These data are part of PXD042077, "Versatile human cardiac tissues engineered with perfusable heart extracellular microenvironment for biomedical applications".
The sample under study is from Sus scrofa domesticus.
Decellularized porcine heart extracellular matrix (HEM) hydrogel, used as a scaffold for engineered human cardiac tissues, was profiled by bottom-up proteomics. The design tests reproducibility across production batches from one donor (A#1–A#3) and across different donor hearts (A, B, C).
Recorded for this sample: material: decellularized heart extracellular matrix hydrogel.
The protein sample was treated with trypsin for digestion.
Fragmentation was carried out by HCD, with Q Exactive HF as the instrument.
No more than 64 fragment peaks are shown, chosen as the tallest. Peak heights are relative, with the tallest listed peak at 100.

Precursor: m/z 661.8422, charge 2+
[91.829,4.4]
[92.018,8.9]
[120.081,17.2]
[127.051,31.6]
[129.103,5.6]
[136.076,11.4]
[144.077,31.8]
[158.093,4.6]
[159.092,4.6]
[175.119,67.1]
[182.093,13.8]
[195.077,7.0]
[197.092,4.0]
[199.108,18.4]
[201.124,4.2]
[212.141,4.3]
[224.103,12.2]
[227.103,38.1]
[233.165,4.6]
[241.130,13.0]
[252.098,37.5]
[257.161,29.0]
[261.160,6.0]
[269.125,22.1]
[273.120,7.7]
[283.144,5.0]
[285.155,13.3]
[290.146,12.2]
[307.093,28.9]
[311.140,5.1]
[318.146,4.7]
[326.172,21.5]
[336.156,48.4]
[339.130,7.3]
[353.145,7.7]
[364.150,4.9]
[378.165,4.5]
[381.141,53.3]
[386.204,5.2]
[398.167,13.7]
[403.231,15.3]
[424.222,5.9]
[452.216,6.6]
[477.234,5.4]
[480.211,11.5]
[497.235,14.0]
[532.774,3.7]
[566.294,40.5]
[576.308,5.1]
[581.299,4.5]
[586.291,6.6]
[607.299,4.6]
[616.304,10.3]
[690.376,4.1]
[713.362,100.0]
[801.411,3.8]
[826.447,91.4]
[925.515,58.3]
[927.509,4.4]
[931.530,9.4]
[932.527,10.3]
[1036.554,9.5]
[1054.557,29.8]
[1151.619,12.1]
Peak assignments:
175.119,y1 +R
290.146,y2 +D
403.231,y3 +L
566.294,y4 +Y
713.362,y5 +F
826.447,y6 +L
925.515,y7 +V
1054.557,y8 +E
1151.619,y9 +P
576.308,y9++
269.125,b2 +[Carbamidomethyl]-NP
398.167,b3 +E
497.235,b4 +V
158.093,y1-NH3
273.120,y2-NH3
386.204,y3-NH3
1036.554,y8-H2O
252.098,b2-NH3
381.141,b3-NH3
480.211,b4-NH3
144.077,a1
241.130,a2
199.108,int(PE-CO)
227.103,int(PE)
233.165,int(LF-CO)
261.160,int(LF)
283.144,int(FY-CO)
311.140,int(FY)
326.172,int(PEV)
424.222,int(LFY)
120.081,imm F
136.076,imm Y
Best candidate: [Carbamidomethyl]-NPEVLFYLDR
How sure: leaning, 70%